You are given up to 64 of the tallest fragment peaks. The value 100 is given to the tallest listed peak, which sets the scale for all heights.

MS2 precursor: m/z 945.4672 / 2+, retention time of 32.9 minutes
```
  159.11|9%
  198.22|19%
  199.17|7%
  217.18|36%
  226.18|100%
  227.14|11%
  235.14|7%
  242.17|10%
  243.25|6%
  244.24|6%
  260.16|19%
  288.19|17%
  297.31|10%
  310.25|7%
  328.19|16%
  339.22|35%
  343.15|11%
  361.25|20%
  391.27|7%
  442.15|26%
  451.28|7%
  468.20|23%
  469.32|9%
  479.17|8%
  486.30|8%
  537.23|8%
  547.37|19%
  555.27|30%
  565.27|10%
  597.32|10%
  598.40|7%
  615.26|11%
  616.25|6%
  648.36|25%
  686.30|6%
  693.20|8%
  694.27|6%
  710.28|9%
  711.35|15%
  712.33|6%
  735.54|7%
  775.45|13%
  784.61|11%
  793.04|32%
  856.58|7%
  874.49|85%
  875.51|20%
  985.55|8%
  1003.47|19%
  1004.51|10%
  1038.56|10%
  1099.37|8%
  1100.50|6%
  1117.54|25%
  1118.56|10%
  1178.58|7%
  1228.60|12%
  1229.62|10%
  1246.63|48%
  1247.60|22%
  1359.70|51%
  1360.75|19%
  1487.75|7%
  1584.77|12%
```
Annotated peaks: {"immonium W": 159.11, "b2-H2O": 217.18, "b2": 235.14, "y2-H2O": 242.17, "y2": 260.16, "b3-H2O": 288.19, "y3-H2O": 343.15, "y3": 361.25, "y4": 547.37, "y5": 648.36, "y12-H2O(2+)": 735.54, "y13(2+)": 793.04, "y7-H2O": 856.58, "y7": 874.49, "y7 isotope": 875.51, "y8-H2O": 985.55, "y8": 1003.47, "y8 isotope": 1004.51, "y9": 1117.54, "y9 isotope": 1118.56, "y10-H2O": 1228.60, "y10-H2O isotope": 1229.62, "y10": 1246.63, "y10 isotope": 1247.60, "y11": 1359.70, "y11 isotope": 1360.75, "y12": 1487.75, "y13": 1584.77}
What it could be:
1. FSAPQIENEPETWTLK (0.99)
Modified residues: none; Chemical formula: C86H128N20O28; Calculated monoisotopic mass: 1888.9207 Da; Error: -0.4 ppm; Explained intensity: 54%; Cleavages seen: 12 of 15; Neutral mass: 1888.920 Da; Order taken from the database: F1-S2, P10-E11, L15-K16

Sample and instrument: organism=Mus musculus. The sample: material: pancreatic cancer cells; genotype: wild type (parental); extract: cell surface biotinylation enrichment. Digested with trypsin. MS/MS on Orbitrap Fusion Lumos, fragmentation by HCD. Fragment masses are of low resolution, good to about 0.5 m/z.